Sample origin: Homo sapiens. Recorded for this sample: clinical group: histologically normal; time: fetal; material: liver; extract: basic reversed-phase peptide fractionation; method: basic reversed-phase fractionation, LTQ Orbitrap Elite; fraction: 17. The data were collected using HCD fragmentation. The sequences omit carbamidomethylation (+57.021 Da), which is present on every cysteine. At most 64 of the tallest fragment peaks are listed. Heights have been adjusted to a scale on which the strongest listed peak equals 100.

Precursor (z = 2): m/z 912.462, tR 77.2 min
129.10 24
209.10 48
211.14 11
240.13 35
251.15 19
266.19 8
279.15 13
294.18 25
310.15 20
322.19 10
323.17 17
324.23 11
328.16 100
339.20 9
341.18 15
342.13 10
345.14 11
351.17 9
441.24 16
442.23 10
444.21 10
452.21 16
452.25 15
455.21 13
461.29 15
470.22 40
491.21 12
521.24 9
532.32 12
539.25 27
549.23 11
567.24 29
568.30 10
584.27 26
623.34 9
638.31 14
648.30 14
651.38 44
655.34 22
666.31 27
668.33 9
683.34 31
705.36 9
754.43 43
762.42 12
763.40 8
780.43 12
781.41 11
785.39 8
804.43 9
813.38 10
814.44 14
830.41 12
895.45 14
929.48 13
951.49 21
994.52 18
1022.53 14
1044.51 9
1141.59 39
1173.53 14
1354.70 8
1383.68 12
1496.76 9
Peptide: (pyro)-QKTENVFVDEPLIHAT (0.99)
Modifications: cyclisation to pyroglutamate on the N-terminus
Explained intensity: 70%
Cleavages seen: 11 of 15
Source protein: Kinectin (KTN1, Q86UP2)
Protein positions: 216-231
Order not shown by the fragments: Q1-K2, P11-L12, H14-T16
Ion assignments:
* 209.10 = int. HA
* 211.14 = int. PL
* 240.13 = b2
* 251.15 = int. IH
* 310.15 = y3-H2O
* 322.19 = int. IHA
* 323.17 = b3-H2O
* 324.23 = int. PLI
* 328.16 = y3
* 341.18 = b3
* 342.13 = int. DEP
* 345.14 = int. TEN
* 441.24 = y4
* 442.23 = a4
* 444.21 = int. TENV
* 452.21 = b4-H2O
* 455.21 = int. DEPL
* 461.29 = int. PLIH
* 470.22 = b4
* 491.21 = int. FVDE
* 532.32 = int. PLIHA
* 567.24 = b5-NH3
* 584.27 = b5
* 651.38 = y6
* 655.34 = a6
* 666.31 = b6-NH3
* 683.34 = b6
* 762.42 = y7-H2O
* 780.43 = y7
* 813.38 = b7-NH3
* 830.41 = b7
* 895.45 = y8
* 929.48 = b8
* 994.52 = y9
* 1044.51 = b9
* 1141.59 = y10
* 1173.53 = b10
* 1354.70 = y12
* 1383.68 = b12
* 1496.76 = b13